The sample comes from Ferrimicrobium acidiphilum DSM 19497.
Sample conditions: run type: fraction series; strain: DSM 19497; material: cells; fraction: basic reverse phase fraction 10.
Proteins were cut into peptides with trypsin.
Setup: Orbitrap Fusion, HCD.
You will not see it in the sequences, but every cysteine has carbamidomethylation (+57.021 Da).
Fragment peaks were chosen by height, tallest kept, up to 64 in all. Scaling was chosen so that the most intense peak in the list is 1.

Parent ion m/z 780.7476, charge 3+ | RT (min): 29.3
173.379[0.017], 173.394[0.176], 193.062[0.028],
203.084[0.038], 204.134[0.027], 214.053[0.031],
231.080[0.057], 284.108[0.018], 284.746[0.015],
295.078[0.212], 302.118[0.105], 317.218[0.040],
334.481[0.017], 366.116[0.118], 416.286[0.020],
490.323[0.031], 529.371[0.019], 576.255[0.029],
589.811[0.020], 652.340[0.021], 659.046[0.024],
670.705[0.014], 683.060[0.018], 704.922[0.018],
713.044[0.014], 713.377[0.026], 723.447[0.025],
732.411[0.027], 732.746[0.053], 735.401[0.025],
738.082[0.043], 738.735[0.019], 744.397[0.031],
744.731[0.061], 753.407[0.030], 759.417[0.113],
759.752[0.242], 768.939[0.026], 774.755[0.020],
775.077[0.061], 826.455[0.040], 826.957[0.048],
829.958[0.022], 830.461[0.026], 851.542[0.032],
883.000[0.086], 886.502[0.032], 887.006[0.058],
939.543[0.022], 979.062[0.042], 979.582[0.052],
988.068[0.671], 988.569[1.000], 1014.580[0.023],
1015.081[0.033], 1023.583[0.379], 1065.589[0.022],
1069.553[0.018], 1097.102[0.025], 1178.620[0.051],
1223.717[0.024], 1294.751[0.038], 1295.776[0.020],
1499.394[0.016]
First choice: M(ox)M(ox)APILDEIAEDKKGHLVIGK
Probability correct: 99%
Other possibilities: none close
Modifications: oxidation on M1 and oxidation on M2
Molecular formula: C102H174N26O32S2
Backbone bonds with an ion: 16 of 20
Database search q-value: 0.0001
From protein: Thioredoxin (trxA2, A0A0D8FT52)
Location: 38-58
Protein's organism: Ferrimicrobium acidiphilum
Stretches of unproven order: E8-I9, E11-D12, G15-H16, G20-K21
Interpreted peaks: 204.134 -> y2 +GK, 317.218 -> y3 +I, 416.286 -> y4 +V, 529.371 -> y5 +L, 723.447 -> y7 +GH, 851.542 -> y8 +K, 490.323 -> y9²⁺ +K, 1223.717 -> y11 +ED, 1294.751 -> y12 +A, 768.939 -> y14²⁺ +EI, 826.455 -> y15²⁺ +D, 883.000 -> y16²⁺ +L, 939.543 -> y17²⁺ +I, 988.068 -> y18²⁺ +P, 659.046 -> y18³⁺, 1023.583 -> y19²⁺ +A, 1097.102 -> y20²⁺ +M(ox), 295.078 -> b2 +M(ox)M(ox), 366.116 -> b3 +A, 576.255 -> b5 +PI, 979.062 -> y18-H2O²⁺, 1014.580 -> y19-H2O²⁺, 1015.081 -> y19-NH3²⁺, 231.080 -> b2-CH4SO, 302.118 -> b3-CH4SO, 759.417 -> parent-CH4SO³⁺, 774.755 -> parent-H2O³⁺, 775.077 -> parent-NH3³⁺, 759.752 -> parent-CH4SO³⁺+i, 826.957 -> y15²⁺+i, 988.569 -> y18²⁺+i